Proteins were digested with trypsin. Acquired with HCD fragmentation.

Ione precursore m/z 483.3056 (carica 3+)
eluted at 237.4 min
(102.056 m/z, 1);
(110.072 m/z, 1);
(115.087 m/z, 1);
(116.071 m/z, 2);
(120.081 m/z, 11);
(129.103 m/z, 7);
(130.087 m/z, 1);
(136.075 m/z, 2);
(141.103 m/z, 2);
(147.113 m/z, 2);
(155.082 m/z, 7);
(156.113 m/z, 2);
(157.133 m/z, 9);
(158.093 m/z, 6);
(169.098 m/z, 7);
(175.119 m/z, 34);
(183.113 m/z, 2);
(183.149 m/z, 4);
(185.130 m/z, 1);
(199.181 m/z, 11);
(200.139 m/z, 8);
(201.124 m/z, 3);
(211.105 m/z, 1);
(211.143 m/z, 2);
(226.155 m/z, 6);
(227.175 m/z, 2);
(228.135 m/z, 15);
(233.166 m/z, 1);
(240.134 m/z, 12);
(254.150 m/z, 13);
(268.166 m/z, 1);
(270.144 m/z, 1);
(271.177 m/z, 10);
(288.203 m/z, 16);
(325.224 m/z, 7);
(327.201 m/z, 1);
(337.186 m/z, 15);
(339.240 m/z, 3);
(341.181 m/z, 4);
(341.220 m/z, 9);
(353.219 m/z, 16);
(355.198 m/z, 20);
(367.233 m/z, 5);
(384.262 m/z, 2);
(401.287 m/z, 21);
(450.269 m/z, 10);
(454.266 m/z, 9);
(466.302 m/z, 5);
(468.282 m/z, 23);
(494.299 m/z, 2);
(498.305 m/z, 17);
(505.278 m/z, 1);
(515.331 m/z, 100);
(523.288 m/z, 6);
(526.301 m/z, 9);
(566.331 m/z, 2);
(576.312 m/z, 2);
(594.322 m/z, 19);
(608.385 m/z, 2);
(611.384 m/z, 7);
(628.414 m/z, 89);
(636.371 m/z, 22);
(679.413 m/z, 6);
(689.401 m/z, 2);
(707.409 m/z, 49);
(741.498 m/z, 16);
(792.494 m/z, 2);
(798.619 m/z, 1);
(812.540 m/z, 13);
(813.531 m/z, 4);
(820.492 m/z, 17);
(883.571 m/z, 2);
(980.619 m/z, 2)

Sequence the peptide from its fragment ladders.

Charge 3+ and m/z 483.3056 put the neutral mass of the precursor at 1446.895 Da.

y ions: C-terminus first, starting mass water plus a proton (19.018):
y1 175.119: +156.101 = R
y2 288.203: +113.084 = L/I
y3 401.287: +113.084 = L/I
y4 515.331: +114.044 = N
y5 628.414: +113.083 = L/I
y6 741.498: +113.084 = L/I
y7 812.540: +71.042 = A
y8 883.571: +71.031 = A
y9 980.619: +97.048 = P
Interval from the last y ion to the full peptide (MH+): 467.28 = unidentified residues

b-ion series, N-terminus onward, starting at 1.007 (a proton):
b2 211.143: +210.136 = perhaps L/I + P (order unknown)
b3 268.166: +57.023 = G
b4 367.233: +99.067 = V
b5 468.282: +101.049 = T
b7 636.371: +168.089 = perhaps A + P (order unknown)
b8 707.409: +71.038 = A
b9 820.492: +113.083 = L/I

So far the sequence reads [gap 210.136]GVTPAALLNLLR, with masses in place of the unread parts. Any L could be I.

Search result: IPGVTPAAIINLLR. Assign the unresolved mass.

210.136 Da is IP, whose residues add up to 210.137.
The peptide's calculated mass is 1446.892 Da.

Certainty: very high
Peak labels: 141.103 [internal-PA-CO] | 155.082 [internal-PG] | 157.133 [internal-AI-CO] | 158.093 [y1-NH3+] | 169.098 [internal-PA] | 175.119 [y1+] | 183.113 [internal-VT-H2O] | 183.149 [a2+] | 185.130 [internal-AI] | 199.181 [internal-II-CO] | 200.139 [internal-IN-CO] | 201.124 [internal-VT] | 211.143 [b2+] | 227.175 [internal-II] | 228.135 [internal-IN] | 240.134 [internal-PAA] | 254.150 [internal-PGV] | 268.166 [b3+] | 270.144 [internal-TPA] | 271.177 [y2-NH3+] | 288.203 [y2+] | 339.240 [a4+] | 341.181 [internal-TPAA] | 341.220 [internal-IIN] | 353.219 [internal-PAAI] | 355.198 [internal-PGVT] | 367.233 [b4+] | 384.262 [y3-NH3+] | 401.287 [y3+] | 450.269 [b5-H2O+] | 466.302 [internal-PAAII] | 468.282 [b5+] | 498.305 [y4-NH3+] | 515.331 [y4+] | 523.288 [internal-PGVTPA] | 611.384 [y5-NH3+] | 628.414 [y5+] | 636.371 [b7+] | 679.413 [a8+] | 689.401 [b8-H2O+] | 707.409 [b8+] | 741.498 [y6+] | 792.494 [a9+] | 812.540 [y7+] | 820.492 [b9+] | 883.571 [y8+] | 980.619 [y9+]